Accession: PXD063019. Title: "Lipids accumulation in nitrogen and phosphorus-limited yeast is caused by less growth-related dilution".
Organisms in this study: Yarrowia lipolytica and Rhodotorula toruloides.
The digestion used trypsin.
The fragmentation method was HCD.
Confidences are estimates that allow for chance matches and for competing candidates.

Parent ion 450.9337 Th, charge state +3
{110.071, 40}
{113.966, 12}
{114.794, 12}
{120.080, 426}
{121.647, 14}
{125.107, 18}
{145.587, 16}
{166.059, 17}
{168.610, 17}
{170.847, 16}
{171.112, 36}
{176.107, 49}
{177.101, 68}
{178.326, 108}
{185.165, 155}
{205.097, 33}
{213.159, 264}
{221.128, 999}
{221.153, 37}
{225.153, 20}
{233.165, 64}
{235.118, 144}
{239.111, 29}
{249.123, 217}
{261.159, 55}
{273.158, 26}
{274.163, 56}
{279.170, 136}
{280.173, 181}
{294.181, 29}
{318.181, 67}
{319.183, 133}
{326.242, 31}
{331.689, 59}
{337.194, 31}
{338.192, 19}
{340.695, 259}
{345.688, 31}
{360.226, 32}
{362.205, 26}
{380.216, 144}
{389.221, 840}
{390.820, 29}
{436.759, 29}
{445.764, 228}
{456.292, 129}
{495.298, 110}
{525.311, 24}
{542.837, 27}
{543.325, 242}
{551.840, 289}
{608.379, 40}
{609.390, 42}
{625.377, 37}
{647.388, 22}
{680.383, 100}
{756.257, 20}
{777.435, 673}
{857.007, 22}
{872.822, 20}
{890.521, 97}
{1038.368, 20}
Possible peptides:
#1 TFLVLPHSPALR: 99%
Molecular formula: C64H103N17O15
Calculated monoisotopic mass: 1349.7820 Da
Precursor error: -2.0 ppm
Explained intensity: 80%
Bonds covered: 8 of 11
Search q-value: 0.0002
Neutral mass: 1349.779 Da
Ions assigned: [(221.128, "a2"), (389.221, "y7 2+"), (777.435, "y7"), (120.080, "immonium F"), (551.840, "y10 2+"), (213.159, "internal LV"), (340.695, "y6 2+"), (543.325, "y5"), (445.764, "y8 2+"), (249.123, "b2"), (185.165, "internal LV-CO"), (235.118, "internal PH"), (380.216, "y7-H2O 2+"), (456.292, "y4"), (495.298, "y9 2+"), (680.383, "y6"), (890.521, "y8"), (233.165, "internal FL-CO"), (331.689, "y6-H2O 2+"), (261.159, "internal FL"), (110.071, "immonium H"), (625.377, "y11 2+"), (360.226, "internal FLV"), (326.242, "internal LVL"), (436.759, "y8-H2O 2+"), (542.837, "y10-H2O 2+"), (362.205, "b3"), (525.311, "y5-H2O")]